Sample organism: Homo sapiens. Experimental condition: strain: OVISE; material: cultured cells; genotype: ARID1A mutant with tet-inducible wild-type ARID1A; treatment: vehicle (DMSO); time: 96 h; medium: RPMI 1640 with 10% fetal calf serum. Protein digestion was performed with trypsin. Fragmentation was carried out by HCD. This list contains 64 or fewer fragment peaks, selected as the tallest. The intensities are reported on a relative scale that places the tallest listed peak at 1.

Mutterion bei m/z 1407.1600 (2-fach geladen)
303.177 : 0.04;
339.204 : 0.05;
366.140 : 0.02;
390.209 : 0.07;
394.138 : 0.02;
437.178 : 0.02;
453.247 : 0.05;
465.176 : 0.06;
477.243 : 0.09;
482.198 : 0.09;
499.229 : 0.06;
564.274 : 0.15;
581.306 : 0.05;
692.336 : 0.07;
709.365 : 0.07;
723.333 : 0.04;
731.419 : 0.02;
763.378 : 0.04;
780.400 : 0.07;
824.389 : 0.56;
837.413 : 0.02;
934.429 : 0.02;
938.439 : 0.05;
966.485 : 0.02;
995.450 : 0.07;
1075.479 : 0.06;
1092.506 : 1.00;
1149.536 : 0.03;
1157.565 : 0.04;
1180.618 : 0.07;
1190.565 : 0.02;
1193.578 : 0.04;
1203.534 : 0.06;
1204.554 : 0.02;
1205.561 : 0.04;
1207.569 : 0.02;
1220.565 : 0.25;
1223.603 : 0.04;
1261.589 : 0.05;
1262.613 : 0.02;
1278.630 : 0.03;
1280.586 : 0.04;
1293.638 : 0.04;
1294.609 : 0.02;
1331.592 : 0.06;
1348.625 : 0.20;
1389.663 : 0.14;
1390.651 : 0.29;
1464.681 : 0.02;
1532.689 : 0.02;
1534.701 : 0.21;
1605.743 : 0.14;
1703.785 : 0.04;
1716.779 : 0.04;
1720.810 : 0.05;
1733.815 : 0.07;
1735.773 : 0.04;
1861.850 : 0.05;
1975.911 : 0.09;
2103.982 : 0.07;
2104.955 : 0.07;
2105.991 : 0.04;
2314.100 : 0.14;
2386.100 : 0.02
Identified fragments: y(2) +QR 303.177, y(3) +S 390.209, y(4) +S 477.243, y(5) +S 564.274, y(7) +PY 824.389, y(8) +N 938.439, y(9) +G 995.450, y(10) +P 1092.506, y(11) +Q 1220.565, y(12) +Q 1348.625, y(13) +W 1534.701, y(14) +A 1605.743, y(15) +Q 1733.815, y(16) +Q 1861.850, y(17) +N 1975.911, y(18) +Q 2103.982, y(20) +PI 2314.100, y(20)^2 1157.565, b(6) 499.229, b(8) +PI 709.365, b(9) +Q 837.413, b(12) +NQQ 1207.569, b(13) +A 1278.630, b(14) +W 1464.681, b(16) +QQ 1720.810, y(10)-NH3 1075.479, y(11)-NH3 1203.534, y(12)-NH3 1331.592, y(15)-NH3 1716.779, b(6)-NH3 482.198, b(8)-NH3 692.336, b(10)-NH3 934.429, b(12)-NH3 1190.565, b(13)-NH3 1261.589, b(16)-NH3 1703.785, int PIQ 339.204, int PIQN 453.247, int PIQNQ 581.306
Candidate: GNQGAAPIQNQQAWQQPGNPYSSSQR selected as M+1 (good)
PTMs: none | Chemical formula: C118H178N40O41 | Monoisotopic mass: 2811.3073 Da | Protein match: Cysteine-rich tail protein 1 (CYSRT1, A8MQ03) | Position in protein: 71-96 | Taxon: Homo sapiens